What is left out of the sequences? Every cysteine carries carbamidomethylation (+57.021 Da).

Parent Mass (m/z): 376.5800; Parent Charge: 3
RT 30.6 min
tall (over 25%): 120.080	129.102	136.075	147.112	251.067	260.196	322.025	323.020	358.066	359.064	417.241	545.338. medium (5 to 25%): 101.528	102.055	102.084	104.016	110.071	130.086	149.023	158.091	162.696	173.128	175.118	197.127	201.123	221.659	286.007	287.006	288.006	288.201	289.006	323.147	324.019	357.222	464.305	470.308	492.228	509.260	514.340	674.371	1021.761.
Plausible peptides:
1. TVRLLKELR | confident
Molecular formula: C50H94N16O13
Calculated monoisotopic mass: 1126.7186 Da
Mass error: -0.4 ppm
Protein match: ATP-dependent RNA helicase DHX30 (DHX30, Q7L2E3)
Residues: 1134-1142
Protein's organism: Homo sapiens
Stretches of unproven order: T1-V2
Peaks accounted for: 102.06: E immonium, 158.09: y1-NH3, 173.13: a2, 175.12: y1, 201.12: b2, 288.20: y2, 357.22: b3, 417.24: y3, 464.31: y7 2+, 470.31: b4, 545.34: y4

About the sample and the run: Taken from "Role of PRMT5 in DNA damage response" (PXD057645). Species: Homo sapiens. The digestion used trypsin. The fragmentation method was HCD, and the measurements were made on Orbitrap Exploris 240.